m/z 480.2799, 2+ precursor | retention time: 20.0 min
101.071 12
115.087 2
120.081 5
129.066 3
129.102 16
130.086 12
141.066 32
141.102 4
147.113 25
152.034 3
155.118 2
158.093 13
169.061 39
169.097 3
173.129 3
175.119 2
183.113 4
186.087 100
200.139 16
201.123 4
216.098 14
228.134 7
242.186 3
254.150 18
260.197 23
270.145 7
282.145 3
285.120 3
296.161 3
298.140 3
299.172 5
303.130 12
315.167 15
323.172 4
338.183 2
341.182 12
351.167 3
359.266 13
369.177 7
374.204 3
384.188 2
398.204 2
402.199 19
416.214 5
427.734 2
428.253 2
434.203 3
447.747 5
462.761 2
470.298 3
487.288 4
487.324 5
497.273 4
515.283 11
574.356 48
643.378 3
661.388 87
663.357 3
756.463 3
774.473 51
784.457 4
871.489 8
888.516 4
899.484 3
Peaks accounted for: 147.11 = y1, 260.20 = y2, 359.27 = y3, 487.32 = y4, 574.36 = y5, 661.39 = y6, 774.47 = y7, 888.52 = y8, 186.09 = b2, 299.17 = b3, 129.10 = y1-H2O, 130.09 = y1-NH3, 242.19 = y2-H2O, 470.30 = y4-NH3, 643.38 = y6-H2O, 756.46 = y7-H2O, 871.49 = y8-NH3, 169.06 = b2-NH3, 282.15 = b3-NH3, 369.18 = b4-NH3, 158.09 = a2, 173.13 = internal-LS-CO, 183.11 = internal-LS-H2O, 200.14 = internal-NL-CO, 201.12 = internal-LS, 216.10 = internal-SQ, 228.13 = internal-NL, 285.12 = internal-SSQ-H2O, 303.13 = internal-SSQ, 315.17 = internal-NLS, 402.20 = internal-NLSS, 416.21 = internal-LSSQ, 428.25 = internal-SQVL, 101.07 = immonium Q
Best match: ANLSSQVLK
Probability: 0.99
Modified residues: none
Molecular formula: C41H74N12O14
Protein: Inter-alpha-trypsin inhibitor heavy chain H1 (Itih1, Q61702)
Residues: 584-592
Species: Mus musculus
Neutral mass: 958.545 Da
Order not fixed by the main ion series: none

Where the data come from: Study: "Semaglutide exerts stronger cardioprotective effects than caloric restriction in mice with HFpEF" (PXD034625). Sample: Mus musculus. Aged female mice were fed a high-fat diet with angiotensin II infusion to model HFpEF, then treated with semaglutide, vehicle or pair feeding, and compared with chow controls. Left ventricle and plasma proteomes were measured. The sample: material: blood plasma. Proteins were subjected to digestion with trypsin. These are HCD spectra.